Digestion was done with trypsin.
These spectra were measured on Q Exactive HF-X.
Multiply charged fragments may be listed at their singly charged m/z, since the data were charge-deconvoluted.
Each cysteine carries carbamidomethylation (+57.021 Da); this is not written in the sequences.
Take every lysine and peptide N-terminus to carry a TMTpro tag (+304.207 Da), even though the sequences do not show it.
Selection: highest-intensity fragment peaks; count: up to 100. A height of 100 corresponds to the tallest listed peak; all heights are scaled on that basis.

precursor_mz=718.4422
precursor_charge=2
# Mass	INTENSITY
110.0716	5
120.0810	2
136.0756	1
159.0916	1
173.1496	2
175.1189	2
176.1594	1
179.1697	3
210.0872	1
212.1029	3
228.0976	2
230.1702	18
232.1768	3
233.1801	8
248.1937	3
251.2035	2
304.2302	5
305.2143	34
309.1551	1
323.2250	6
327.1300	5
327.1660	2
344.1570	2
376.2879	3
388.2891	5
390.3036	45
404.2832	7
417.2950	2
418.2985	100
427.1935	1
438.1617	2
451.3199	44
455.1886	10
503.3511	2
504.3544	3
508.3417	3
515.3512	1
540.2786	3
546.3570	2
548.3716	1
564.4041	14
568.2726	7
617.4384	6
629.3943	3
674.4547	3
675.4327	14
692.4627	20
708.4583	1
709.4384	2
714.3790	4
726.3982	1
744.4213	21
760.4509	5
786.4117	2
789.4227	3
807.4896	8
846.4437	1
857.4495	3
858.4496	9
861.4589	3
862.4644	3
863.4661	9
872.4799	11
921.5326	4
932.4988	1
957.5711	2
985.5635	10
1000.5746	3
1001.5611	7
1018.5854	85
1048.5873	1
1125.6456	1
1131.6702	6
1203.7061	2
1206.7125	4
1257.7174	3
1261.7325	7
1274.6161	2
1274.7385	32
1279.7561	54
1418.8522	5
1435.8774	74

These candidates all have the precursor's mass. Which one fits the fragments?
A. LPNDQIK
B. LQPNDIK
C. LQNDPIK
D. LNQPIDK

Answer: A
In terms of matched b and y ions, the counts are 12 for A, 7 for B, 7 for C and 4 for D.

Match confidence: 99%
Assigned peaks: 451.32 y1 | 564.40 y2 | 692.46 y3 | 807.49 y4 | 921.53 y5 | 1018.59 y6 | 418.30 b1 | 515.35 b2 | 629.39 b3 | 744.42 b4 | 872.48 b5 | 985.56 b6 | 674.45 y3-H2O | 675.43 y3-NH3 | 1000.57 y6-H2O | 1001.56 y6-NH3 | 390.30 a1 | 957.57 a6 | 709.44 precursor-H2O++ | 1435.88 precursor | 212.10 internal PN | 327.13 internal PND | 455.19 internal PNDQ | 568.27 internal PNDQI | 305.21 cleaved tag